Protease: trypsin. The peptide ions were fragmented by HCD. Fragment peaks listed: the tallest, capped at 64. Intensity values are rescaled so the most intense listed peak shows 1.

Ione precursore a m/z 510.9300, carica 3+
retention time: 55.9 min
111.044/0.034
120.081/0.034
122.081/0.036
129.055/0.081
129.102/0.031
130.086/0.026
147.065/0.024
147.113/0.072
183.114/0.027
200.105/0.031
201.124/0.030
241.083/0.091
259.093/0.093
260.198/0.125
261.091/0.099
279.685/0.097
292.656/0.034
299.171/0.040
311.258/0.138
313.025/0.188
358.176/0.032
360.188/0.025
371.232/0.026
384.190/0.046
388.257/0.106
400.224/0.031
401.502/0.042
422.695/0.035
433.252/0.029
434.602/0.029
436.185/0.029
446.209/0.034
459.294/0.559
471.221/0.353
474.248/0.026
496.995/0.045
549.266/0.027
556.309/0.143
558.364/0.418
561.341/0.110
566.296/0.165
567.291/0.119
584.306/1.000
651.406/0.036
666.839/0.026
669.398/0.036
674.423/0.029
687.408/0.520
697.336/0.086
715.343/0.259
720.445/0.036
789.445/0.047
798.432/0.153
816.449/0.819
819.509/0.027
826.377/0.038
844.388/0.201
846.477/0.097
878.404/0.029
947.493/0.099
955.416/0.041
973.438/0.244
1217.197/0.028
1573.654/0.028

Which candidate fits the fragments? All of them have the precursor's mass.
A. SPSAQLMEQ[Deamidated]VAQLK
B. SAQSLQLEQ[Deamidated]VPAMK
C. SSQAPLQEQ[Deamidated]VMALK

Candidate A: SPSAQLMEQ[Deamidated]VAQLK. Series b and y, matched ions: 15 for A, 1 for B and 7 for C.

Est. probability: 0.90
Explained peaks: 147.113 y1 | 260.198 y2 | 388.257 y3 | 459.294 y4 | 558.364 y5 | 279.685 y5 2+ | 687.408 y6 | 816.449 y7 | 947.493 y8 | 474.248 y8 2+ | 471.221 b5 | 584.306 b6 | 715.343 b7 | 844.388 b8 | 973.438 b9 | 129.102 y1-H2O | 130.086 y1-NH3 | 371.232 y3-NH3 | 798.432 y7-H2O | 566.296 b6-H2O | 697.336 b7-H2O | 826.377 b8-H2O | 955.416 b9-H2O | 556.309 a6 | 200.105 internal AQ | 241.083 internal EQ[Deamidated]-H2O | 259.093 internal EQ[Deamidated] | 261.091 internal ME | 299.171 internal VAQ | 384.190 internal PSAQ